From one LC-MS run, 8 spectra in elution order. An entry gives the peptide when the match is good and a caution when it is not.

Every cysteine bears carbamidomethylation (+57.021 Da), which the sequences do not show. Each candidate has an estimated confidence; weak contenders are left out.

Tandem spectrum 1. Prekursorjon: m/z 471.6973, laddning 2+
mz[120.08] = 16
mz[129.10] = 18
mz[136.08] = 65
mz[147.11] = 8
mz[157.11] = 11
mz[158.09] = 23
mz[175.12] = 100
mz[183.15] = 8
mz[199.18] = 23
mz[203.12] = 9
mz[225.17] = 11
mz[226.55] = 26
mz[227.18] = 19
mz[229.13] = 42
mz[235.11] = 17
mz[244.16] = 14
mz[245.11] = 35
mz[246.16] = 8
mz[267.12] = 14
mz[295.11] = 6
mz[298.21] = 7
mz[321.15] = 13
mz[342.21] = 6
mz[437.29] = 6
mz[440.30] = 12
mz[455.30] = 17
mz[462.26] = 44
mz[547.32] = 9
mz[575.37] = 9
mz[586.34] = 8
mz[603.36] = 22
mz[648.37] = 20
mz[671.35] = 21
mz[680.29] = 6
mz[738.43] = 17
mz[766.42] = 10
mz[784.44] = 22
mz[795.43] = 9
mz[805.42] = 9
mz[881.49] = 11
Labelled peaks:
m/z 120.08: Imm-F
m/z 129.10: y1-H2O+
m/z 147.11: y1+
m/z 235.11: a2+
m/z 680.29: y6+
Match: DFDEAMSK (weak)

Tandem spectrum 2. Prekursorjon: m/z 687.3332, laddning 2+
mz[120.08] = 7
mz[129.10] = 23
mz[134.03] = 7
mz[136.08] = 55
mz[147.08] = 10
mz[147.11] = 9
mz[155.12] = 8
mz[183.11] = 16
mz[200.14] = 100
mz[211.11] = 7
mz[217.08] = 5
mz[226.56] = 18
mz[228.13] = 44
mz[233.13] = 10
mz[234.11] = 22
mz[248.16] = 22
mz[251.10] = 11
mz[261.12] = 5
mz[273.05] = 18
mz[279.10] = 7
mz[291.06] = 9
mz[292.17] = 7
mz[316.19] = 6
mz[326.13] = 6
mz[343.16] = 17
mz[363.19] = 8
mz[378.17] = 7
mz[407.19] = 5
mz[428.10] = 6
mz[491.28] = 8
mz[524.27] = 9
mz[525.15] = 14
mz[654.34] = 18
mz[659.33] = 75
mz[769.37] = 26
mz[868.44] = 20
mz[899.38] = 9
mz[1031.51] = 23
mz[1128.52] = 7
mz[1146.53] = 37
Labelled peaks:
m/z 129.10: y1-H2O+
m/z 136.08: Imm-Y
m/z 147.11: y1+
m/z 200.14: a2+
m/z 211.11: b2-NH3+
m/z 217.08: internal DT
m/z 228.13: b2+
m/z 248.16: y2+
m/z 251.10: internal DY-CO
m/z 279.10: internal DY
m/z 292.17: internal YK
m/z 326.13: b3-NH3+
m/z 343.16: b3+
m/z 363.19: y3+
m/z 378.17: internal DYV
m/z 407.19: internal DYK
m/z 491.28: y4+
m/z 654.34: y5+
m/z 769.37: y6+
m/z 868.44: y7+
m/z 1031.51: y8+
m/z 1128.52: y9-H2O+
m/z 1146.53: y9+
Match: NLDYVDYKDTK (very strong)
Monoisotopic mass: 1372.6511 Da
Share of listed intensity explained: 66%
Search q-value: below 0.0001
Protein match: Small ribosomal subunit protein bS18 (rpsR, H9UA38)
Residues the ladder does not order: N1-L2

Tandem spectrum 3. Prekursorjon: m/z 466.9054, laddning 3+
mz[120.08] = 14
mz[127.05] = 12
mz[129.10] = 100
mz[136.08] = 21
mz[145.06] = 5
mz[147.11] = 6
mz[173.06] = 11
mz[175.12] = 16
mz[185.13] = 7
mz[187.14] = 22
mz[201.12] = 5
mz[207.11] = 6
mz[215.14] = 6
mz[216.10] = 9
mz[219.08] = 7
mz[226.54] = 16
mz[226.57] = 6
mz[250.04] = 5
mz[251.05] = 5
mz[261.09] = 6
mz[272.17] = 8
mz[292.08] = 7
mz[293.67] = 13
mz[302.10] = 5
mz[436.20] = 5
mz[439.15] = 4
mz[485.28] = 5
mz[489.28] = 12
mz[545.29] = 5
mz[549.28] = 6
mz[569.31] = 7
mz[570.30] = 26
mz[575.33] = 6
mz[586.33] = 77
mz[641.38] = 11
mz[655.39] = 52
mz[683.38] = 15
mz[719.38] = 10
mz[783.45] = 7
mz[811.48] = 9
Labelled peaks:
m/z 120.08: Imm-F
m/z 129.10: y1-H2O+
m/z 145.06: a2+
m/z 147.11: y1+
m/z 173.06: b2+
m/z 302.10: b3+
m/z 641.38: y5+
m/z 783.45: y7+
Match: GDEVSQAAPHLFK (weak); GDEVSQAAPHIFK (weak)

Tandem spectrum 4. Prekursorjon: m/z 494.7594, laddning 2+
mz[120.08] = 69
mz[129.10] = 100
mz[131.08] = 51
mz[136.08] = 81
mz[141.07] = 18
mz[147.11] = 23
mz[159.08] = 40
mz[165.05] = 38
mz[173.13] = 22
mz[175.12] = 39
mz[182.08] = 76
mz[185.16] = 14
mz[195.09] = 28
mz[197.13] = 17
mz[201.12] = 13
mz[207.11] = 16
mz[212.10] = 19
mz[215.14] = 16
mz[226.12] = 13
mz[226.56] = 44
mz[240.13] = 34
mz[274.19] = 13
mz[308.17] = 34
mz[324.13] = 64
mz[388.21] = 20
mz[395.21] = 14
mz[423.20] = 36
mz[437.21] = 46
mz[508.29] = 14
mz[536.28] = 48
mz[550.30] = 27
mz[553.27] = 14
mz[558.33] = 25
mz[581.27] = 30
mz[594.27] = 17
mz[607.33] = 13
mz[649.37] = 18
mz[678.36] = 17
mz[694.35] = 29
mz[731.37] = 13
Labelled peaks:
m/z 131.08: a2+
m/z 136.08: Imm-Y
m/z 141.07: b2-H2O+
m/z 159.08: b2+
m/z 182.08: y1+
m/z 240.13: b3-H2O+
m/z 308.17: internal GHI
m/z 324.13: internal EGH
m/z 423.20: internal VEGH
m/z 437.21: internal EGHI
m/z 553.27: a6+
m/z 581.27: b6+
m/z 694.35: b7+
m/z 731.37: y6+
Match: GTVEGHIIY (very strong)
Monoisotopic mass: 987.5025 Da
Share of listed intensity explained: 45%
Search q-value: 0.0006
Protein match: Glucose-1-phosphate thymidylylransferase, long form (Ferpe_1869, H9UEH5)
Residues the ladder does not order: G1-T2, E4-H6

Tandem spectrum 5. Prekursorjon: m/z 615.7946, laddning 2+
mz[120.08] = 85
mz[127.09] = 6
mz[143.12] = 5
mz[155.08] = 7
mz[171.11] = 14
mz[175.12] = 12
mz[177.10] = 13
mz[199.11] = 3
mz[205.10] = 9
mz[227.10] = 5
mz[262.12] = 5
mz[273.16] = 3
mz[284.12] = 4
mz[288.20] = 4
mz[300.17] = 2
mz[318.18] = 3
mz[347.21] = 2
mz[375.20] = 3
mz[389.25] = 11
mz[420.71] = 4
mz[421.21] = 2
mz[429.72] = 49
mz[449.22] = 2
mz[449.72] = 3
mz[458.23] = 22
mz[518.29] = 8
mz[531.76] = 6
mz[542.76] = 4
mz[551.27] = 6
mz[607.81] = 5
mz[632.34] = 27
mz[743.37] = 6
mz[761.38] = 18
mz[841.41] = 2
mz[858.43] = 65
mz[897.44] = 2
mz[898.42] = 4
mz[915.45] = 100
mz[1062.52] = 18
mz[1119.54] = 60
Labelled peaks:
m/z 120.08: Imm-F
Match: CTTEFVAFQK (weak)

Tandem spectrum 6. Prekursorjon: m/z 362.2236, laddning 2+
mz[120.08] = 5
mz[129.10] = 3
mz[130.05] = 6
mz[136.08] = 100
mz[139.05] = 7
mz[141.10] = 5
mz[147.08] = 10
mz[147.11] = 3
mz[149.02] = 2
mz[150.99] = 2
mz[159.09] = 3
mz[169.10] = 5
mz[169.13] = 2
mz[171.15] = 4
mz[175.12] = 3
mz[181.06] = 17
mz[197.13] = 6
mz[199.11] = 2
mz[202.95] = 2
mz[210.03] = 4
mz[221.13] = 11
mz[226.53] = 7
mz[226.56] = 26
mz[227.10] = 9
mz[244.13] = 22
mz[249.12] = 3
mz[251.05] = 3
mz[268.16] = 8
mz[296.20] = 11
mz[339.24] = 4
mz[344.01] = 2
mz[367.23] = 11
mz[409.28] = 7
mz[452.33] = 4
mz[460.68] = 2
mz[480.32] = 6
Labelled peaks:
m/z 130.05: y1-NH3+
m/z 141.10: a2+
m/z 147.08: y1+
m/z 169.10: b2+
m/z 227.10: y2-NH3+
m/z 244.13: y2+
m/z 268.16: b3+
m/z 296.20: internal PVV
m/z 339.24: a4+
m/z 367.23: b4+
m/z 409.28: internal PVVL
m/z 452.33: a5+
m/z 480.32: b5+
Match: APVVLPQ (strong)
Monoisotopic mass: 722.4327 Da
Share of listed intensity explained: 33%
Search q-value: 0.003
Protein match: L-lysine 2,3-aminomutase (Ferpe_0541, H9UAY6)
Residues the ladder does not order: A1-P2

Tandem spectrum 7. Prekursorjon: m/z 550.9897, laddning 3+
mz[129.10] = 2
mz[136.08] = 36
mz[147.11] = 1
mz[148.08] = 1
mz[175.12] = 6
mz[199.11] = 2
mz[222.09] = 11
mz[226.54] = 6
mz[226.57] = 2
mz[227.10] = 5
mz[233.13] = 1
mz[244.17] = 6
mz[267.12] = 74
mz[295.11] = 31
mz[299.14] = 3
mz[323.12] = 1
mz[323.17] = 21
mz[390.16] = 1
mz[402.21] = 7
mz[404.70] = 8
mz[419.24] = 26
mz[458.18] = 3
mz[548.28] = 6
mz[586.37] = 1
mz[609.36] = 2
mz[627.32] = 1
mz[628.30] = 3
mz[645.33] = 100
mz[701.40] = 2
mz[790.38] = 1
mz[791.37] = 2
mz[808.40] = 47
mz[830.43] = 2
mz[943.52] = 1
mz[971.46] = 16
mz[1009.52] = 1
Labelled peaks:
m/z 175.12: y1+
m/z 586.37: y6+
m/z 609.36: b6+
m/z 701.40: y7+
m/z 830.43: y8+
m/z 943.52: y9+
Match: NKGIPVVLEDGVVVGR (strong)
Monoisotopic mass: 1649.9465 Da
Share of listed intensity explained: 3%
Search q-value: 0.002
Protein match: Septum site-determining protein MinD (Ferpe_2036, H9UEZ0)
Residues the ladder does not order: N1-V6, G11-G15

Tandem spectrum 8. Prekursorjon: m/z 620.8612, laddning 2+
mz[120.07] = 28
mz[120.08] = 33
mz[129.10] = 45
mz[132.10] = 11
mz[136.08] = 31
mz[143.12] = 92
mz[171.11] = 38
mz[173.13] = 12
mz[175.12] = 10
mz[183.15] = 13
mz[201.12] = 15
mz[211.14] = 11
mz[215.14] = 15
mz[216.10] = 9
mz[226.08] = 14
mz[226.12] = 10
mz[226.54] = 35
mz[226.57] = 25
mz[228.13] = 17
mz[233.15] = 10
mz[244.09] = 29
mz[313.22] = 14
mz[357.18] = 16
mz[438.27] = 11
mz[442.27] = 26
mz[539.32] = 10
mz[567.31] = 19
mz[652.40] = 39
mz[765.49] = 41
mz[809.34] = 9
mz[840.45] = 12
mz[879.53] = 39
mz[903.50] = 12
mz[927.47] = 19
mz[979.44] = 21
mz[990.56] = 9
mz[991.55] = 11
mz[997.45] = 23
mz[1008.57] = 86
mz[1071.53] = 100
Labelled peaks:
m/z 120.07: y1+
m/z 215.14: y2-H2O+
m/z 233.15: y2+
m/z 313.22: b3+
m/z 357.18: internal LNE
m/z 438.27: internal PLLN
m/z 442.27: b4+
m/z 539.32: b5+
m/z 567.31: internal PLLNE
m/z 652.40: b6+
m/z 765.49: b7+
m/z 879.53: b8+
m/z 990.56: b9-H2O+
m/z 991.55: b9-NH3+
m/z 1008.57: b9+
Match: KAIEPLLNELT (very strong)
Monoisotopic mass: 1239.7075 Da
Share of listed intensity explained: 36%
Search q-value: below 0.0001
Protein match: Chaperonin GroEL (groEL, H9U9J6)
Residues the ladder does not order: K1-I3

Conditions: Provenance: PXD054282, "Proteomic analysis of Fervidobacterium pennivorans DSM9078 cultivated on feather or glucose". The material is from Fervidobacterium pennivorans DSM 9078. The digestion used trypsin. Mass spectrometer: Orbitrap Exploris 480.